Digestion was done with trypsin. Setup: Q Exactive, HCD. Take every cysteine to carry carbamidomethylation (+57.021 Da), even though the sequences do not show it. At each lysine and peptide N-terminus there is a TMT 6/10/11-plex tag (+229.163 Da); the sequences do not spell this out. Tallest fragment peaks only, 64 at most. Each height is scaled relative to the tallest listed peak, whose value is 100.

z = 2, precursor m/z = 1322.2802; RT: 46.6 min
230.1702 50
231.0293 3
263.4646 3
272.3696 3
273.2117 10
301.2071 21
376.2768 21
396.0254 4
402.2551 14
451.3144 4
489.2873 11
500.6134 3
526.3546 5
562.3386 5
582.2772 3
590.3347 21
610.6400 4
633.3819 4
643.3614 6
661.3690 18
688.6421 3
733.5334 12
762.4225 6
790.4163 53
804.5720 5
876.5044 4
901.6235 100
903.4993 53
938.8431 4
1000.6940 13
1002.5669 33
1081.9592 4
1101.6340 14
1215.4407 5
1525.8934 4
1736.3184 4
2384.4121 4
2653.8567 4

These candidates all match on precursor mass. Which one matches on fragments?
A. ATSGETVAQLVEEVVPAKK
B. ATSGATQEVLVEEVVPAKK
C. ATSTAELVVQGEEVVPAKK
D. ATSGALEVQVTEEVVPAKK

(C)
The number of matched b and y ions is 8 for A, 8 for B, 14 for C and 8 for D.

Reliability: 0.99
What each peak is:
376.2768: y1
733.5334: y2
804.5720: y3
901.6235: y4
1000.6940: y5
301.2071: b1
402.2551: b2
489.2873: b3
590.3347: b4
661.3690: b5
790.4163: b6
903.4993: b7
1002.5669: b8
1101.6340: b9
1525.8934: y10-NH3
643.3614: b5-H2O
273.2117: a1
562.3386: a4
762.4225: a6
526.3546: internal PAK
230.1702: cleaved tag